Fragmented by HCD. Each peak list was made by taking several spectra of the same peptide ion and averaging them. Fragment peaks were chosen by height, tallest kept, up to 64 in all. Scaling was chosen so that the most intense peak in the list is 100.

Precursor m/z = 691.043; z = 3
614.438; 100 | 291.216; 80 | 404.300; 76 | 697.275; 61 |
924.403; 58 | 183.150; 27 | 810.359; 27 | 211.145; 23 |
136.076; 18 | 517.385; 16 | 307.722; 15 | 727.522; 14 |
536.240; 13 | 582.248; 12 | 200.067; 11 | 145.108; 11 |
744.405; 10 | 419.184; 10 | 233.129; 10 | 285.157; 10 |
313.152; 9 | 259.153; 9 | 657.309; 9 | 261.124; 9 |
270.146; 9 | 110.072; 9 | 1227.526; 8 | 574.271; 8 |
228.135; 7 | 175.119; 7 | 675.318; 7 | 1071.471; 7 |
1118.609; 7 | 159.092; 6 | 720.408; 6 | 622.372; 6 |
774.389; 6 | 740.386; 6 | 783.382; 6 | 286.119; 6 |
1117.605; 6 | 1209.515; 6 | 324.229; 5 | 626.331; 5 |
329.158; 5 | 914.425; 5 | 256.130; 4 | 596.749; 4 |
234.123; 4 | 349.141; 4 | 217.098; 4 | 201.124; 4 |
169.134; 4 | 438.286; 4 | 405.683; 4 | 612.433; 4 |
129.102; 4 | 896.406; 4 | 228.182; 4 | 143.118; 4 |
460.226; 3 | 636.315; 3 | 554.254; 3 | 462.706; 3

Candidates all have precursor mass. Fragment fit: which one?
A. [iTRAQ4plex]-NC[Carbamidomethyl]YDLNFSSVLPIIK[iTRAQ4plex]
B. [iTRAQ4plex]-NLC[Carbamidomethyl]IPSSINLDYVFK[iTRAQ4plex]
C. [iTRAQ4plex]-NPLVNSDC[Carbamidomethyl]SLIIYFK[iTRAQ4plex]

Select A ([iTRAQ4plex]-NC[Carbamidomethyl]YDLNFSSVLPIIK[iTRAQ4plex]). Series b and y, matched ions: 13 for A, 3 for B and 3 for C.

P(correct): 99%
Peak labels: 614.438 (y4), 291.216 (y1), 404.300 (y2), 697.275 (b4), 924.403 (b6), 183.150 (int(LP-28)), 810.359 (b5), 211.145 (int(LP)), 136.076 (imm(Y)), 517.385 (y3), 307.722 (y4^2+), 727.522 (y5), 582.248 (b3), 145.108 (whole tag), 419.184 (b2), 259.153 (b1), 1227.526 (b9-18), 228.135 (int(LN)), 1071.471 (b7), 324.229 (int(LPI)), 896.406 (a6), 554.254 (a3)